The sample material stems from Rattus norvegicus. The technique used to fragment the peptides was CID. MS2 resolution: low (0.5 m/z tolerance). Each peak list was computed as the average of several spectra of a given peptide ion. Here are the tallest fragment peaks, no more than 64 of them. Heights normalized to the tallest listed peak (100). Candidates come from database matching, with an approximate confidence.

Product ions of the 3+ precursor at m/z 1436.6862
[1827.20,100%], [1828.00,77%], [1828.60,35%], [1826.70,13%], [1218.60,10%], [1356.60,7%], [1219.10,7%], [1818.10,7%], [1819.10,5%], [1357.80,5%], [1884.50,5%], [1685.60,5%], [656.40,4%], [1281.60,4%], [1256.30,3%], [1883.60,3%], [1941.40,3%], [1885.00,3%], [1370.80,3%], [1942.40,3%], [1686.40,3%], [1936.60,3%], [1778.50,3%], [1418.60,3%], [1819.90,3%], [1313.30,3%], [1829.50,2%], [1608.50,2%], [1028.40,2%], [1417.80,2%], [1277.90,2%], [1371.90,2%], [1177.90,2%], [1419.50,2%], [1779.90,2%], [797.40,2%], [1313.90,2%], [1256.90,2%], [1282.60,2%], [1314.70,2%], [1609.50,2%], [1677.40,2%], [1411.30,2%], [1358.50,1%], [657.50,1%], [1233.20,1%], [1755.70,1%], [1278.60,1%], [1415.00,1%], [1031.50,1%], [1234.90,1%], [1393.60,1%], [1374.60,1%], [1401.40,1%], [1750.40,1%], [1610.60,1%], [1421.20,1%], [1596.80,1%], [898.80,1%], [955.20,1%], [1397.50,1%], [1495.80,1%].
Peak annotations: 1281.60: y11, 1277.90: y24^2, 1313.30: y25^2 +A, 1370.80: y26^2 +D, 1685.60: y31^2, 1778.50: y33^2 +GE, 1827.20: y34^2 +P, 1218.60: y34^3, 1883.60: y35^2 +I, 1941.40: y36^2 +D, 656.40: b5, 1356.60: b11, 1818.10: y34-H2O^2, 657.50: b5 iso1, 1282.60: y11 iso1
ID: LQWDIPGEC(cam)QEVIDASLSSASLLANDVDLHSFPFDSFGK (good)
PTMs: carbamidomethylation on C9 | Elemental formula: C192H287N47O64S | Calculated monoisotopic mass: 4307.0369 Da | Intensity explained: 42% | Bonds covered: 10 of 38 | Stretches of unproven order: L1-W3, G7-E8, C9-E11, V12-I13, S16-D28, L29-K39